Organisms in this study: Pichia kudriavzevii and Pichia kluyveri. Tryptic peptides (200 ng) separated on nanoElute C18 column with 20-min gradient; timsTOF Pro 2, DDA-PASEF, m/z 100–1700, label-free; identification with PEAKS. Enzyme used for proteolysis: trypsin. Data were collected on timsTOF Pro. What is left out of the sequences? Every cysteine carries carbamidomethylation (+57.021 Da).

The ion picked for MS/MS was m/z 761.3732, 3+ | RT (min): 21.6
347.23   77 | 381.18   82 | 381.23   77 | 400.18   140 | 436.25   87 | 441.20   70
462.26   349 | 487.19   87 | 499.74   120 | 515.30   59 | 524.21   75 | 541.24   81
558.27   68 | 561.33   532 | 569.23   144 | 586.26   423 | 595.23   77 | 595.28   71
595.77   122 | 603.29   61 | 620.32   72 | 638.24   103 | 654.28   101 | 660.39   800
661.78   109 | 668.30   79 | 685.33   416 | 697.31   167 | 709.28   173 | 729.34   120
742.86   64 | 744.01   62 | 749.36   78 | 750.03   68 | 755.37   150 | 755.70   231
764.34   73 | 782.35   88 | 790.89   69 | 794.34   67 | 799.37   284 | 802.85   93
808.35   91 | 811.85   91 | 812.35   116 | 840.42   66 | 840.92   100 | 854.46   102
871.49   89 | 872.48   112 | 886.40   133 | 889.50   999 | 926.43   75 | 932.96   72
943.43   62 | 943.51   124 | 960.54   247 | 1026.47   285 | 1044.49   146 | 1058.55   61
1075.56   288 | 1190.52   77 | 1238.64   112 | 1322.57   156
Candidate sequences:
  VGNEWVNSGTYDAQTVVDTVK: near certain
PTMs: none
Molecular formula: C99H152N26O36
Neutral mass: 2281.098 Da
Cleavage: one end was not made by the enzyme
Residues the ladder does not order: V1-E4, T19-K21
What each peak is: 347.23 y3, 381.23 y7²⁺, 400.18 b4, 436.25 y8-H2O²⁺, 462.26 y4, 561.33 y5, 569.23 b5-NH3, 586.26 b5, 660.39 y6, 668.30 b6-NH3, 685.33 b6, 755.37 p-H2O³⁺, 755.70 p-NH3³⁺, 782.35 b7-NH3, 799.37 b7, 840.42 y16-NH3²⁺, 840.92 y16-NH3²⁺ isotope, 871.49 y8-H2O, 872.48 y8-NH3, 886.40 b8, 889.50 y8, 932.96 y17-H2O²⁺, 943.43 b9, 943.51 y9-NH3, 960.54 y9, 1026.47 b10-H2O, 1044.49 b10, 1058.55 y10-NH3, 1075.56 y10, 1190.52 b11-NH3, 1238.64 y11, 1322.57 b12